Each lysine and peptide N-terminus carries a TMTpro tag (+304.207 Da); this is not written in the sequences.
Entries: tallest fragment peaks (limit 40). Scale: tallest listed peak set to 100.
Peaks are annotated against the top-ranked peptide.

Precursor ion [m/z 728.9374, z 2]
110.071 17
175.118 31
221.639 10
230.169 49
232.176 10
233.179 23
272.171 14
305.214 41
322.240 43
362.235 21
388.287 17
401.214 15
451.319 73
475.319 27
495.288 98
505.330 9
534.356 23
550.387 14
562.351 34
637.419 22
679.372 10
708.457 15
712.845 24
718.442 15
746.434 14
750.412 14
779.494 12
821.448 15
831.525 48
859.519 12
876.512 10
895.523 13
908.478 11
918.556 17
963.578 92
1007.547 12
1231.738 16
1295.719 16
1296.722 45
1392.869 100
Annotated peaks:
| m/z | ion |
|---|---|
| 451.319 | y1 |
| 895.523 | y5 |
| 362.235 | b1 |
| 475.319 | b2 |
| 562.351 | b3 |
| 746.434 | b5 |
| 859.519 | b6 |
| 918.556 | y6-64 |
| 534.356 | a3 |
| 718.442 | a5 |
| 831.525 | a6 |
| 305.214 | cleaved tag |
Interpretation: GLSPSLM(ox)K
Probability: 99%
Mods: oxidation on M7
Monoisotopic mass: 1455.8616 Da
Mass error: -0.9 ppm
Share of listed intensity explained: 31%
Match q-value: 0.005
Protein: Mitochondrial thiamine pyrophosphate carrier (Slc25a19, Q9DAM5)
Protein positions: 284-291
Organism: Mus musculus
Observed mass: 1455.860 Da
Residues whose order the peaks leave open: P4-S5

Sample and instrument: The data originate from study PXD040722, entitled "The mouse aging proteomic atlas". The biological source of the sample is Mus musculus. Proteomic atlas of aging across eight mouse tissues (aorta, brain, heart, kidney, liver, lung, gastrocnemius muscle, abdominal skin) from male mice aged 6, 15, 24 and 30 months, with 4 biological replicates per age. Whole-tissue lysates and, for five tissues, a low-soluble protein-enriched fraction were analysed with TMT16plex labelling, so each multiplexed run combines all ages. Conditions of this sample: strain: C57BL/6J; genotype: wild type; mixed in run: ages 6, 15, 24 and 30 months. Proteins were subjected to digestion with trypsin. Analysis was carried out on Orbitrap Fusion Lumos.